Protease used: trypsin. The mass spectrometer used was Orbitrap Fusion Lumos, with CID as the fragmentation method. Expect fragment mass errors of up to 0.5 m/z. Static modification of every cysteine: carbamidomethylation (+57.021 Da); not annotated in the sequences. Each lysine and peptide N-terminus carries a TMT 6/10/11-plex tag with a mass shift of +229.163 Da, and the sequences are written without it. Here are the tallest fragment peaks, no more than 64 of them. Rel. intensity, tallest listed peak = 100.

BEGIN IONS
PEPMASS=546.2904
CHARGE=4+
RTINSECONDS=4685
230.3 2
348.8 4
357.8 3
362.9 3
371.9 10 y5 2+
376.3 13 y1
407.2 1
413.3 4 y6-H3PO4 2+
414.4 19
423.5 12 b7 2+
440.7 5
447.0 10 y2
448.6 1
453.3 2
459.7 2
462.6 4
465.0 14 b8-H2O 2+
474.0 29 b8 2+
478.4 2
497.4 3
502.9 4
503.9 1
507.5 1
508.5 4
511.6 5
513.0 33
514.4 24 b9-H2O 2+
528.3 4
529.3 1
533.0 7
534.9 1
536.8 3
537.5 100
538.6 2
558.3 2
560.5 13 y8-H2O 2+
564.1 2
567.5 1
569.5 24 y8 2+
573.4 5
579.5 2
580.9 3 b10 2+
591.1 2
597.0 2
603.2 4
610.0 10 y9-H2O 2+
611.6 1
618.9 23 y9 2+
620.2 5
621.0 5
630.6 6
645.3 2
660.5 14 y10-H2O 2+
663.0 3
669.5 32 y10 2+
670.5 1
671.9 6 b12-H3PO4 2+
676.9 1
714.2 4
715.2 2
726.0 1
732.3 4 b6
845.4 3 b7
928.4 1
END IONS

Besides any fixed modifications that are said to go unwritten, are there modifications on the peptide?
Modified: yes (phosphorylation on T12).

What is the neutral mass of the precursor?
It is 2181.132 Da, since (m/z − 1.00728) × 4 gives that value.

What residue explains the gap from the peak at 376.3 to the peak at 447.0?
The match is alanine (A): gap 70.7, residue mass 71.0.

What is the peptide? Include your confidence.
ADAASSLTVDVT(ph)PPTAK
Posterior probability: 95%

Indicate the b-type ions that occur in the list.
b6, b7, b8 and b10.